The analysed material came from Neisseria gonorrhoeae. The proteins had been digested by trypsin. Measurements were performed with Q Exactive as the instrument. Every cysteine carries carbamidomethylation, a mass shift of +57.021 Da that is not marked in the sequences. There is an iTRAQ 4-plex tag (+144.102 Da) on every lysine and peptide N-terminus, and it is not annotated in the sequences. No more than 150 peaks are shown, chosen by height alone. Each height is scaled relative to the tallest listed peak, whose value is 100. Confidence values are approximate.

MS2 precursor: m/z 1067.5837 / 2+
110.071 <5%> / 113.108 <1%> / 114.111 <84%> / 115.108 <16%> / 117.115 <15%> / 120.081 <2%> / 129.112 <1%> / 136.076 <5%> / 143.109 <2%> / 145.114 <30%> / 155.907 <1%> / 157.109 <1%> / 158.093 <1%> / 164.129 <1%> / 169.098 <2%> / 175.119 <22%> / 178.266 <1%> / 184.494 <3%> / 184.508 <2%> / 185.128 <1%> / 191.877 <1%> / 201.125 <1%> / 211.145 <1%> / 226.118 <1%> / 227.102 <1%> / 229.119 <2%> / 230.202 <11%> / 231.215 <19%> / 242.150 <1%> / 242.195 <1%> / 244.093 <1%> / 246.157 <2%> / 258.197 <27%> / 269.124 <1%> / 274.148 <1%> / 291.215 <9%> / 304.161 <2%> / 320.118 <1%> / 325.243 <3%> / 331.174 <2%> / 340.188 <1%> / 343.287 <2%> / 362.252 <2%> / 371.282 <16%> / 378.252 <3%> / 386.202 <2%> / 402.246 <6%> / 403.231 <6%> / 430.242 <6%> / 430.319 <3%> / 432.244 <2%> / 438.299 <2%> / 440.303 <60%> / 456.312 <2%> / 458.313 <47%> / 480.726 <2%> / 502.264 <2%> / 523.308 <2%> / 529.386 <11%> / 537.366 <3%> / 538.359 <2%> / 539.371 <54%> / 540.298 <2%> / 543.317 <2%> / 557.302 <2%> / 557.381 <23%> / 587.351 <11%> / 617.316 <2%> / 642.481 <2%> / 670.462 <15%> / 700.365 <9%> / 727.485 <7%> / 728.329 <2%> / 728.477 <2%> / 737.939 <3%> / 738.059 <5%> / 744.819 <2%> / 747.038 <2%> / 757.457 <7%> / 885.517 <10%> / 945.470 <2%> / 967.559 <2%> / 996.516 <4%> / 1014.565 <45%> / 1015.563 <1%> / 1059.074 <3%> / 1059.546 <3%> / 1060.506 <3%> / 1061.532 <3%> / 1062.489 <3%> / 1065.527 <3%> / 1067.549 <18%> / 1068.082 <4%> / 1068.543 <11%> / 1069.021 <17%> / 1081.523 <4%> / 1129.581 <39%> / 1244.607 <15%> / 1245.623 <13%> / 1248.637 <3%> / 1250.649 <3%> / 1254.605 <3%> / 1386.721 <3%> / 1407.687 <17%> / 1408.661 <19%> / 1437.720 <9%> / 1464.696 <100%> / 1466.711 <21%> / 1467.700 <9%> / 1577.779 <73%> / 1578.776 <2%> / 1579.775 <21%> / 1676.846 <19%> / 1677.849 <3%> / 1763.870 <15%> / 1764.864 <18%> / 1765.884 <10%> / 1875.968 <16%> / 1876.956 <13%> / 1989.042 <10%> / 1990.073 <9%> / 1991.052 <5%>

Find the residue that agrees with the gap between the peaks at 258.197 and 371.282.
For a gap of 113.085, the match is leucine or isoleucine (L/I), with residue mass 113.084.

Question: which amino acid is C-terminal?
It is arginine (R).

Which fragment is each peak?
175.119 -> y1 +R, 304.161 -> y2 +E, 403.231 -> y3 +V, 587.351 -> y5 +AI, 757.457 -> y7 +AV, 885.517 -> y8 +Q, 1014.565 -> y9 +E, 1129.581 -> y10 +D, 1244.607 -> y11 +D, 1407.687 -> y12 +Y, 1464.696 -> y13 +G, 1577.779 -> y14 +L, 1676.846 -> y15 +V, 1763.870 -> y16 +S, 258.197 -> b1 +L, 371.282 -> b2 +L, 458.313 -> b3 +S, 557.381 -> b4 +V, 670.462 -> b5 +L, 727.485 -> b6 +G, 157.109 -> y1-H2O, 158.093 -> y1-NH3, 386.202 -> y3-NH3, 440.303 -> b3-H2O, 539.371 -> b4-H2O, 230.202 -> a1, 343.287 -> a2, 430.319 -> a3, 529.386 -> a4, 1059.074 -> precursor-NH3++, 185.128 -> int. AI, 201.125 -> int. LS, 229.119 -> int. VE, 242.150 -> int. AVA, 136.076 -> Y immonium, 114.111 -> reporter ion, 115.108 -> reporter ion, 117.115 -> reporter ion, 1015.563 -> y9 isotope, 1578.776 -> y14 isotope, 1677.849 -> y15 isotope, 1764.864 -> y16 isotope

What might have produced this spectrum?
LLSVLGYDDEQAVAIVER - confident, 99%

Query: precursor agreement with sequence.
Error +4.2 ppm vs. calculated m/z 1067.5792.

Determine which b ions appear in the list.
b1, b2, b3, b4, b5 and b6.

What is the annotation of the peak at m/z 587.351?
m/z 587.351 corresponds to y5, i.e. the last 5 residues (AIVER), charge 1+.